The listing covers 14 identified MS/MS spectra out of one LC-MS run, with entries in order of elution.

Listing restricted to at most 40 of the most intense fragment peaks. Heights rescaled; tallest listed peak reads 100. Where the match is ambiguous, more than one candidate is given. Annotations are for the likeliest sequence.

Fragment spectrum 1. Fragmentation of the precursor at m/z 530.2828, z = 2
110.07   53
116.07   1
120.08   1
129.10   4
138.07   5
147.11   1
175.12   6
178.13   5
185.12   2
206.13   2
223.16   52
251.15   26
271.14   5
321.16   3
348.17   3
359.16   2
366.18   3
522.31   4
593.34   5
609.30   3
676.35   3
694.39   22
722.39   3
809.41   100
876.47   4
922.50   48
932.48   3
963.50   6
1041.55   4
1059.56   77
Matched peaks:
y1	175.12
y4	522.31
y5	593.34
y6	694.39
y7	809.41
y8	922.50
b2	251.15
b3	366.18
b6	609.30
b7	722.39
y2-NH3	321.16
b3-H2O	348.17
a2	223.16
precursor	1059.56
int. DTAA	359.16
immonium H	110.07
Candidate sequences:
1. HIDTAAIYR: 0.99
Monoisotopic mass: 1058.5509 Da
Precursor mass error: +0.1 ppm
Backbone bonds with an ion: 8 of 8

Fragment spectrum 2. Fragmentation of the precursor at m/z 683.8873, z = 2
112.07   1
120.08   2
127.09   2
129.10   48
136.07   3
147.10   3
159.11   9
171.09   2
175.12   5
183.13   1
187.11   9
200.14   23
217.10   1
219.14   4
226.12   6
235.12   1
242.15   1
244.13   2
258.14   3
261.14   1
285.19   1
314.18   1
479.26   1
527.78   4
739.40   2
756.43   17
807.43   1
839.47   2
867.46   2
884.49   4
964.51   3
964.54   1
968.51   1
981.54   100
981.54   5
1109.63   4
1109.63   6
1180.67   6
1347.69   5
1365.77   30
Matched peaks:
y1	175.12
y6	756.43
y7	884.49
y8	981.54
y9	1109.63
y10	1180.67
b2	187.11
b3	258.14
y6-NH3	739.40
y7-NH3	867.46
y8-NH3	964.51
a2	159.11
int. AK	200.14
int. PQ	226.12
Candidate sequences:
1. SVAKPQPIELER: 0.99
Monoisotopic mass: 1365.7616 Da
Precursor mass error: -1.1 ppm
Backbone bonds with an ion: 6 of 11

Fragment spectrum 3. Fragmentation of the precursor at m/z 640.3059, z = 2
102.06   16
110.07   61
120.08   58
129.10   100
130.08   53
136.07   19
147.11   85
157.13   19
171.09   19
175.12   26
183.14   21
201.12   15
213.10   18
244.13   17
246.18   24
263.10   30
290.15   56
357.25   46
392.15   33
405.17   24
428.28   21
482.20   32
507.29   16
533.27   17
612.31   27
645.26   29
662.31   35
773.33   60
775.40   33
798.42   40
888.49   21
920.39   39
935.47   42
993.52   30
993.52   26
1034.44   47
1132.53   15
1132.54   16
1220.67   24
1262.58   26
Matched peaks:
y1	147.11
y2	246.18
y4	507.29
y6	798.42
y7	935.47
b4	482.20
b5	645.26
b6	773.33
b7	920.39
b8	1034.44
y9-H2O	1132.54
a1	102.06
immonium H	110.07
immonium F	120.08
immonium Y	136.07
Candidate sequences:
1. (+42.01)-STNHYQFNVK: 0.99
Monoisotopic mass: 1278.5993 Da
Precursor mass error: -1.6 ppm
Backbone bonds with an ion: 7 of 9

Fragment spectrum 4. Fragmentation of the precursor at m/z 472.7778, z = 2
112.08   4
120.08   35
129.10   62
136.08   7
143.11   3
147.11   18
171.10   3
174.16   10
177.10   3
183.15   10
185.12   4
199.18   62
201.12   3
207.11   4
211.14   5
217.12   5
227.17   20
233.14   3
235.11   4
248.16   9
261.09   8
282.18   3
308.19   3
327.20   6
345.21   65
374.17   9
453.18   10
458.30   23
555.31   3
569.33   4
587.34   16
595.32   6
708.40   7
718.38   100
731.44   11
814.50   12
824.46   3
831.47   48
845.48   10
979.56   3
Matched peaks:
y1	147.11
y2	248.16
y3	345.21
y4	458.30
y5	587.34
y6	718.38
y7	831.47
b2	227.17
y1-H2O	129.10
y3-H2O	327.20
y5-H2O	569.33
a2	199.18
int. LP-CO	183.15
int. LP	211.14
int. ME	261.09
int. LME	374.17
Candidate sequences:
1. ILMELPTK: 0.99
Monoisotopic mass: 943.5412 Da
Precursor mass error: -0.2 ppm
Backbone bonds with an ion: 7 of 7

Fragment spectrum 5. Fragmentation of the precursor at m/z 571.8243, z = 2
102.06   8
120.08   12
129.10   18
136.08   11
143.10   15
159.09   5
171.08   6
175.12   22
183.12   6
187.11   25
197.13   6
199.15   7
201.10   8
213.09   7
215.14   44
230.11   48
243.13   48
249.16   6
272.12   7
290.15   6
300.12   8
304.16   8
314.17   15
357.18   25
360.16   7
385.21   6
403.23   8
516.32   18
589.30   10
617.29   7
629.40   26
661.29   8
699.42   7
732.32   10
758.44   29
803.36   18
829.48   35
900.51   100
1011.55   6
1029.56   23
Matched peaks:
y1	175.12
y2	290.15
y3	403.23
y4	516.32
y5	629.40
y6	758.44
y7	829.48
y8	900.51
y9	1029.56
b2	243.13
b3	314.17
b4	385.21
y9-H2O	1011.55
a2	215.14
int. EAA	272.12
immonium E	102.06
Candidate sequences:
1. LEAAELLIDR: 0.99
Monoisotopic mass: 1141.6343 Da
Precursor mass error: -0.2 ppm
Backbone bonds with an ion: 9 of 9

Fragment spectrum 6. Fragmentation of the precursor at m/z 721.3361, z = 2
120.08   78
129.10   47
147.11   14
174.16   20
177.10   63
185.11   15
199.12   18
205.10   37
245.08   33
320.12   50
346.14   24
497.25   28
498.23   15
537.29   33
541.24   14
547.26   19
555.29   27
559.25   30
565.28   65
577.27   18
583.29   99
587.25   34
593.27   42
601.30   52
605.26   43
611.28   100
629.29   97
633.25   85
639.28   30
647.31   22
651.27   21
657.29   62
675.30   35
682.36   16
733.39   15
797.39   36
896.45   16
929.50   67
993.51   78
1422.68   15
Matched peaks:
y6	682.36
y7	797.39
y8	896.45
y9	993.51
b2	205.10
b3	320.12
y1-H2O	129.10
y7-CH4SO	733.39
y9-CH4SO	929.50
a2	177.10
immonium F	120.08
Candidate sequences:
1. GFDEPVDAIM(+15.99)FGK: 0.99
Monoisotopic mass: 1440.6595 Da
Precursor mass error: -1.3 ppm
Backbone bonds with an ion: 6 of 12

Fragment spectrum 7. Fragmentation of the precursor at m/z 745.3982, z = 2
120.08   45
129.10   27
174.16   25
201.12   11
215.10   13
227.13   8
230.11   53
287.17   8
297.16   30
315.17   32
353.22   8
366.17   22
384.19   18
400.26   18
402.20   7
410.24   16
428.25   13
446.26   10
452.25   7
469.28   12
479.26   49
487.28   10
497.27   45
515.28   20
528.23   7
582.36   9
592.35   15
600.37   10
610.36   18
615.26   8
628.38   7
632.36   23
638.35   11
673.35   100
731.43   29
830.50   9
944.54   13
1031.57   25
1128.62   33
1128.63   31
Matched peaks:
y4	446.26
y6	632.36
y7	731.43
y8	830.50
y9	944.54
y10	1031.57
y11	1128.62
y12^2+	638.35
b2	215.10
y1-H2O	129.10
y4-H2O	428.25
int. PSNVV	497.27
immonium F	120.08
Candidate sequences:
1. VDFPSNVVSVGIEK: 0.99
Monoisotopic mass: 1488.7824 Da
Precursor mass error: -0.4 ppm
Backbone bonds with an ion: 8 of 13

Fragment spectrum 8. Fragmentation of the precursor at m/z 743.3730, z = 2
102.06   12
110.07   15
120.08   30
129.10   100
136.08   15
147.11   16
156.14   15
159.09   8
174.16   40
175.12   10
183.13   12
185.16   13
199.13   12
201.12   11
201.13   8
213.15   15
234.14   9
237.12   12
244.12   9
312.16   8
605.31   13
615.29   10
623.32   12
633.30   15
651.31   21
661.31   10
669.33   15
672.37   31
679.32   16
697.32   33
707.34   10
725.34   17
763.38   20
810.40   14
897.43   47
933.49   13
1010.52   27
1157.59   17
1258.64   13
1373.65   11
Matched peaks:
y2	234.14
y7	763.38
y9	933.49
b8	810.40
y1-H2O	129.10
immonium E	102.06
Candidate sequences:
1. (-17.03)-QLEQAGISVDDISK: 0.90
Monoisotopic mass: 1484.7359 Da
Precursor mass error: -3.0 ppm
Backbone bonds with an ion: 4 of 13

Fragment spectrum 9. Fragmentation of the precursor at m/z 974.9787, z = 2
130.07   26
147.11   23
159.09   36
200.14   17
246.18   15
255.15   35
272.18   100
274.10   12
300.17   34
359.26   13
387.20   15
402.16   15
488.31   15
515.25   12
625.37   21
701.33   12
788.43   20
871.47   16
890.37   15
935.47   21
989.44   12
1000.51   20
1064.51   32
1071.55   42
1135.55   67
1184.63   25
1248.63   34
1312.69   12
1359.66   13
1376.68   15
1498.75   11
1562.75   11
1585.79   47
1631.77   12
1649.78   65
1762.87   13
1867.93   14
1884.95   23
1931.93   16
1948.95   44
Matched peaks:
y1	147.11
y2	246.18
y4	488.31
y5	625.37
y6	788.43
y7	935.47
y8	1064.51
y9	1135.55
y10	1248.63
y11	1376.68
y13	1562.75
y14	1649.78
y15	1762.87
b2	300.17
b3	387.20
b6	701.33
y7-CH4SO	871.47
y8-CH4SO	1000.51
y9-CH4SO	1071.55
y10-CH4SO	1184.63
y11-CH4SO	1312.69
y11-NH3	1359.66
y13-CH4SO	1498.75
y14-CH4SO	1585.79
y14-H2O	1631.77
a2	272.18
precursor	1948.95
int. SGE	274.10
int. SGEQ	402.16
immonium W	159.09
Candidate sequences:
1. WLSGEQLAEM(+15.99)YHELVK: 0.99
Monoisotopic mass: 1947.9400 Da
Precursor mass error: +1.4 ppm
Backbone bonds with an ion: 13 of 15

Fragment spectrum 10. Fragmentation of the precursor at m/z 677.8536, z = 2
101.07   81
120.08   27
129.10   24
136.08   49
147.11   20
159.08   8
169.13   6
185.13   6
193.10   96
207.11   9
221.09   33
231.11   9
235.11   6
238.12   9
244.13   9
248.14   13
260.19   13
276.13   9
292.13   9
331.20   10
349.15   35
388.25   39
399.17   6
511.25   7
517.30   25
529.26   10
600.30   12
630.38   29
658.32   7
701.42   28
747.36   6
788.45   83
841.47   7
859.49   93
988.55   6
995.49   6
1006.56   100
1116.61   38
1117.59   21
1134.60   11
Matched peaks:
y1	147.11
y4	388.25
y5	517.30
y6	630.38
y7	701.42
y8	788.45
y9	859.49
y10	1006.56
b2	221.09
b3	349.15
y9-H2O	841.47
y10-H2O	988.55
y11-H2O	1116.61
y11-NH3	1117.59
a2	193.10
int. QF-CO	248.14
int. QF	276.13
int. YQ	292.13
immonium Q	101.07
immonium F	120.08
immonium Y	136.08
Candidate sequences:
1. GYQFASALEGALK: 0.99
Monoisotopic mass: 1353.6929 Da
Precursor mass error: -0.2 ppm
Backbone bonds with an ion: 9 of 12

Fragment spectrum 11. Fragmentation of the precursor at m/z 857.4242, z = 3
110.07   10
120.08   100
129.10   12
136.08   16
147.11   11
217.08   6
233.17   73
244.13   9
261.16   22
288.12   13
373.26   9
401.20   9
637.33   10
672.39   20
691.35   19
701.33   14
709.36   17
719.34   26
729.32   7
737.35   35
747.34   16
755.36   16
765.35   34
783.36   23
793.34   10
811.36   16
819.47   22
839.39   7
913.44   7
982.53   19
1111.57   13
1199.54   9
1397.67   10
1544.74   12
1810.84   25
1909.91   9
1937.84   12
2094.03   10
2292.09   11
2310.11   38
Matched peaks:
y7	819.47
y8	982.53
y12	1397.67
y13	1544.74
y15	1810.84
y16	1909.91
y18	2094.03
y20	2310.11
b2	261.16
y20-H2O	2292.09
a2	233.17
int. SE	217.08
int. SEA	288.12
int. LSEA	401.20
immonium H	110.07
immonium F	120.08
immonium Y	136.08
Candidate sequences:
1. FLSEAIVHEFGNDEYFNNALLK: 0.90
Monoisotopic mass: 2569.2489 Da
Precursor mass error: +0.7 ppm
Backbone bonds with an ion: 8 of 21

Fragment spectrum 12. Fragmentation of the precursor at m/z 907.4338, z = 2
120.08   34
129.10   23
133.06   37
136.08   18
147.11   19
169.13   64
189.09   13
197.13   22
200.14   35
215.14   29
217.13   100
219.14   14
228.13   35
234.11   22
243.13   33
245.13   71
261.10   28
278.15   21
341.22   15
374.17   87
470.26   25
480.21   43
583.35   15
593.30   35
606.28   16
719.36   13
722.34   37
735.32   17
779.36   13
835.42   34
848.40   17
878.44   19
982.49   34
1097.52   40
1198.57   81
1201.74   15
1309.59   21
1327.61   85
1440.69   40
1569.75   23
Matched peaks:
y4	480.21
y5	593.30
y6	722.34
y7	835.42
y8	982.49
y9	1097.52
y10	1198.57
y11	1327.61
y12	1440.69
y13	1569.75
b2	245.13
b3	374.17
y11-H2O	1309.59
a2	217.13
immonium F	120.08
Candidate sequences:
1. LMEIETDFLEISDMK: 0.99
Monoisotopic mass: 1812.8525 Da
Precursor mass error: +0.3 ppm
Backbone bonds with an ion: 10 of 14

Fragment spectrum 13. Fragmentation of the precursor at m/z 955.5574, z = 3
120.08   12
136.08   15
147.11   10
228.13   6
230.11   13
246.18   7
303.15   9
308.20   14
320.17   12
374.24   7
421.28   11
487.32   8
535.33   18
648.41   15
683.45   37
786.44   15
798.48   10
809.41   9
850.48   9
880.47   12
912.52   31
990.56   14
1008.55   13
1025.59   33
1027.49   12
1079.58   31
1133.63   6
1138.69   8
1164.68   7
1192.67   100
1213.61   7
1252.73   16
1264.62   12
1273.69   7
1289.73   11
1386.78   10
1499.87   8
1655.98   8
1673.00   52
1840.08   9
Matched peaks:
y1	147.11
y2	246.18
y3	374.24
y4	487.32
y6	683.45
y7	798.48
y8	912.52
y9	1025.59
y10	1138.69
y11	1252.73
y15	1673.00
b2	230.11
b9	1008.55
b10	1079.58
b11	1192.67
b12	1289.73
b13	1386.78
b14	1499.87
b17	1840.08
y15-NH3	1655.98
a11	1164.68
int. LN	228.13
int. LPP	308.20
int. LPPI	421.28
int. PPILN	535.33
int. PPILNL	648.41
Candidate sequences:
1. TQLTSLVHQALPPILNLINDPVLQVK: 0.99
Monoisotopic mass: 2863.6535 Da
Precursor mass error: -1.1 ppm
Backbone bonds with an ion: 17 of 25

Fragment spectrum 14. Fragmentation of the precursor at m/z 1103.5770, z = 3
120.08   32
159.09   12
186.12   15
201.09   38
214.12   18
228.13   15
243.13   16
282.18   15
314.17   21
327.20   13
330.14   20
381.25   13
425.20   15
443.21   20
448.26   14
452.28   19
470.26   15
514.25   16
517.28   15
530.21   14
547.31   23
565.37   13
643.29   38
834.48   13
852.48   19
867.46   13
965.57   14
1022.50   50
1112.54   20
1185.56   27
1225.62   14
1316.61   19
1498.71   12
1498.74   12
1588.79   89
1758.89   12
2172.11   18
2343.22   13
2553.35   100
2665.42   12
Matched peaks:
y7	867.46
y13	1588.79
y15	1758.89
y21	2343.22
y23	2553.35
b3	314.17
b4	443.21
b5	514.25
b6	643.29
b4-H2O	425.20
int. PLA	282.18
int. PLAV	381.25
int. PLAVA	452.28
int. PLAVAI	565.37
Candidate sequences:
1. EAIEAEIPLAVAITEGIPQHDMLYIAEMLK: 0.90
Monoisotopic mass: 3307.7084 Da
Precursor mass error: +0.2 ppm
Backbone bonds with an ion: 9 of 29

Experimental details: Digested with trypsin.